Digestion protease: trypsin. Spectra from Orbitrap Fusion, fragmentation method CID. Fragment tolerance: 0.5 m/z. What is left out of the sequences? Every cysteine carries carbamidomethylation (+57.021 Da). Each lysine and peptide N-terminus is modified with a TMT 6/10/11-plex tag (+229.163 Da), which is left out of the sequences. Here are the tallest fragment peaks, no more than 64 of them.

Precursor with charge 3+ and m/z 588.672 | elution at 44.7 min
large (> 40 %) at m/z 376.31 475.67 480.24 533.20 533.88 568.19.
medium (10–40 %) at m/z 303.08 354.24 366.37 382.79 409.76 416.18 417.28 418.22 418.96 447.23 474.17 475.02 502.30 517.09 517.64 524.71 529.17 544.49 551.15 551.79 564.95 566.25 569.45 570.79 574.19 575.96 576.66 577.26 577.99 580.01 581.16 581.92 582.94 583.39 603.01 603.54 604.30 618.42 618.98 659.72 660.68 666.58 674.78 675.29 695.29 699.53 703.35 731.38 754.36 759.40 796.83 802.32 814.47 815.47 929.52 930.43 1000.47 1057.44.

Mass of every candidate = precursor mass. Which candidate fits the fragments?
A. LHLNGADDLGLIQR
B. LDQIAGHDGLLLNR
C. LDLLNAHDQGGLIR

Answer: A

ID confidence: very high
Labelled peaks:
- 303.08: y2
- 416.18: y3
- 699.53: y6
- 814.47: y7
- 929.52: y8
- 1000.47: y9
- 1057.44: y10
- 480.24: b2
- 354.24: b4^2+
- 382.79: b5^2+
- 418.22: b6^2+
- 475.67: b7^2+
- 533.20: b8^2+
- 618.42: b10^2+
- 674.78: b11^2+
- 731.38: b12^2+
- 529.17: y4 or y10^2+